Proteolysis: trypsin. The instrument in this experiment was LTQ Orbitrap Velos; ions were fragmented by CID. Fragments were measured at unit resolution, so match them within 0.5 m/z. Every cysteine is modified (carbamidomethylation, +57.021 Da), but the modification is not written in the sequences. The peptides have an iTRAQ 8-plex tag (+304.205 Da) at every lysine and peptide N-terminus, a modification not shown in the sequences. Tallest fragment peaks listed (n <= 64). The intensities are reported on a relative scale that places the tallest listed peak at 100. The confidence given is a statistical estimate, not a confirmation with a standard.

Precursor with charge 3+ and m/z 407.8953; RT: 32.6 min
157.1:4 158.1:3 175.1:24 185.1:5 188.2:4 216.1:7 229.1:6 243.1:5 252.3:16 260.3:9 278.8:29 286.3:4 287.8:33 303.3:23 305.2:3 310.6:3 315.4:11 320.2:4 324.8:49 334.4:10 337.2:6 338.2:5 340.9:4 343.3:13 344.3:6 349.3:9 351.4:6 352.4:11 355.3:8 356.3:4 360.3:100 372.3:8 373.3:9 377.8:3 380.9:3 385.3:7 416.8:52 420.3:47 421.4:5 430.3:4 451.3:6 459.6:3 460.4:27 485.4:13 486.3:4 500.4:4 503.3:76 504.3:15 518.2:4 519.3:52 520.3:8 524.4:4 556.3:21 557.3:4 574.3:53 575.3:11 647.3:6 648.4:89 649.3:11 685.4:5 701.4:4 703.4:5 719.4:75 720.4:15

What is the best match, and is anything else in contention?
DVEALSQR - 99%

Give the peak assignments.
  157.1 y1-H2O
  175.1 y1
  252.3 y4^2+
  260.3 b2^2+
  278.8 y5-H2O^2+
  287.8 y5^2+
  303.3 y2
  324.8 b3^2+
  343.3 y6-H2O^2+
  352.4 y6^2+
  360.3 b4^2+
  373.3 y3-NH3
  416.8 b5^2+
  420.3 b1
  421.4 b1 isotope
  460.4 b6^2+
  503.3 y4
  504.3 y4 isotope
  519.3 b2
  520.3 b2 isotope
  574.3 y5
  575.3 y5 isotope
  648.4 b3
  649.3 b3 isotope
  685.4 y6-H2O
  701.4 b4-H2O
  703.4 y6
  719.4 b4
  720.4 b4 isotope